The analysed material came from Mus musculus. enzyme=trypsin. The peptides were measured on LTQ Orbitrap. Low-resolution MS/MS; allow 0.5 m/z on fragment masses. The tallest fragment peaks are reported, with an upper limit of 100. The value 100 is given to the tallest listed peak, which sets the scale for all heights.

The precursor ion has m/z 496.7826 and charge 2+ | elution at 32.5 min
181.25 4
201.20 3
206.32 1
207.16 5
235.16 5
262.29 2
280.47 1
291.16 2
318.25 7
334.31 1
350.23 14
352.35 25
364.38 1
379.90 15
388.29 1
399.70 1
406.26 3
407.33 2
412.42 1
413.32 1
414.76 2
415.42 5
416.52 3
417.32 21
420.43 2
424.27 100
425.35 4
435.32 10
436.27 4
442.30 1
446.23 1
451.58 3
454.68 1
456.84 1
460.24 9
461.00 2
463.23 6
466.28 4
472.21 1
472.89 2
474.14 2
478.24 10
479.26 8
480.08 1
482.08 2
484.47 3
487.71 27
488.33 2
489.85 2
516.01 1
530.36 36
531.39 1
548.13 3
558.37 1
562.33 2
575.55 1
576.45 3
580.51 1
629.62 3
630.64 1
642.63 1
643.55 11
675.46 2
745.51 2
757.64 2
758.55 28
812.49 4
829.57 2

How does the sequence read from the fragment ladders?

The precursor sits at m/z 496.7826 with charge 2+, so the neutral mass is 991.551 Da.

y ions: C-terminus first, starting mass water plus a proton (19.018):
y(n) 181.25: +162.23 = a gap (residues unknown)
y(n) 318.25: +137.00 = H
y(n) 417.32: +99.07 = V
y(n) 530.36: +113.04 = L/I
y(n) 643.55: +113.19 = L/I
y(n) 758.55: +115.00 = D
y(n) 829.57: +71.02 = A
Spacing between the final y ion and MH+: 162.99 = Y

b ions, from the N-terminus, starting at a proton (1.007):
b2 235.16: +234.15 = tentatively A + Y, or F + S, or H + P, or M(+15.99) + S, order unknown
b3 350.23: +115.07 = D
b4 463.23: +113.00 = L/I
b5 576.45: +113.22 = L/I
From the last b ion up to MH+ less water: 398.10 = a gap (residues unknown)

From these steps alone: YADLLVH<gap 162.23>. Leu and Ile weigh the same, so both are written L.

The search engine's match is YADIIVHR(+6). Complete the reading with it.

The gap of 162.23 is R(+6), calculated 162.121.
Total: 991.555 Da calculated, 991.551 Da from the precursor.

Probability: 99%
What each peak is: 181.25 -> y1, 207.16 -> a2, 235.16 -> b2, 318.25 -> y2, 350.23 -> b3, 379.90 -> y6(2+), 415.42 -> y7(2+), 417.32 -> y3, 435.32 -> a4, 463.23 -> b4, 487.71 -> p-H2O(2+), 530.36 -> y4, 531.39 -> y4 M+1, 576.45 -> b5, 643.55 -> y5, 758.55 -> y6, 829.57 -> y7